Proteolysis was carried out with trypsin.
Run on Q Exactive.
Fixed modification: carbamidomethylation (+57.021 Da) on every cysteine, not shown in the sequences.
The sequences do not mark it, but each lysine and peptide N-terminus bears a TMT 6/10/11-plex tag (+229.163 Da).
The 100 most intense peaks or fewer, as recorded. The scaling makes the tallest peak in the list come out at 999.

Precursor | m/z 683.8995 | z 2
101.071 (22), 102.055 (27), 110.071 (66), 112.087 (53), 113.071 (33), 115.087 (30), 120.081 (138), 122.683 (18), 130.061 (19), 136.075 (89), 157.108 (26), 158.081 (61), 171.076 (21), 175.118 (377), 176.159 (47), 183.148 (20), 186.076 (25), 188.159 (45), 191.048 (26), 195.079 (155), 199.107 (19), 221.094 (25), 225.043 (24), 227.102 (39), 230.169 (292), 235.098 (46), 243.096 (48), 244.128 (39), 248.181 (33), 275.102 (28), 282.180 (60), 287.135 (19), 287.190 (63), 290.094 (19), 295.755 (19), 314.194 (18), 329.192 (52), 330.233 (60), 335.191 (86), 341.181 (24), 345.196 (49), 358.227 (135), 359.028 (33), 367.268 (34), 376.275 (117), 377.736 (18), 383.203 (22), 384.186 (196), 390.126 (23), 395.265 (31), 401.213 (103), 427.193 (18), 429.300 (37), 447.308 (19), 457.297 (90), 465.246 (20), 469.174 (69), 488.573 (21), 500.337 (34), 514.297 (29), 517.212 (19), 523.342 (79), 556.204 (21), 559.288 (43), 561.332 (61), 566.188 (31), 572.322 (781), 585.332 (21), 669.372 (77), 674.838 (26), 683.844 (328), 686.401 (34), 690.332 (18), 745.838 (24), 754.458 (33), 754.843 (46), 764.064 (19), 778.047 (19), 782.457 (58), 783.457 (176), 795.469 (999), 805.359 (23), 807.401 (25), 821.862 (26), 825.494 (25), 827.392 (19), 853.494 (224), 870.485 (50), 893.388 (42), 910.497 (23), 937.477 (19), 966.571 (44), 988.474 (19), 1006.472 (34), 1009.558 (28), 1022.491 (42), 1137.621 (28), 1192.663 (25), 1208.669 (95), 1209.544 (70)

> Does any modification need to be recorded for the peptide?
Nope.

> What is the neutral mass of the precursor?
1365.784 Da, i.e. (m/z − 1.00728) × 2.

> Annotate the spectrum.
175.12 (y1 +R), 401.21 (y3 +PE), 514.30 (y4 +I), 585.33 (y5 +A), 795.47 (y7 +PI), 910.50 (y8 +D), 1009.56 (y9 +V), 287.19 (b1 +G), 358.23 (b2 +A), 457.30 (b3 +V), 572.32 (b4 +D), 669.37 (b5 +P), 782.46 (b6 +I), 853.49 (b7 +A), 966.57 (b8 +I), 1192.66 (b10 +PE), 157.11 (y1-H2O), 287.14 (y2-NH3), 383.20 (y3-H2O), 384.19 (y3-NH3), 330.23 (a2), 429.30 (a3), 754.46 (a6), 825.49 (a7), 199.11 (PE-CO internal), 227.10 (PE internal), 282.18 (PIA internal), 395.27 (PIAI internal), 102.06 (E immonium), 112.09 (R-NH3 immonium), 230.17 (tag ion)

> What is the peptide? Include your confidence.
* GAVDPIAIPER | 99%

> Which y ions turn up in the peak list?
y1, y3, y4, y5, y7, y8 and y9.

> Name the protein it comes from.
Zinc finger CW-type PWWP domain protein 1 (NEMVEDRAFT_v1g207143, A7S5K0), residues 79 to 89.

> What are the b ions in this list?
b1, b2, b3, b4, b5, b6, b7, b8 and b10.

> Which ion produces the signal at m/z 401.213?
What appears at m/z 401.213 is y3, namely the last 3 residues (PER), charge 1+.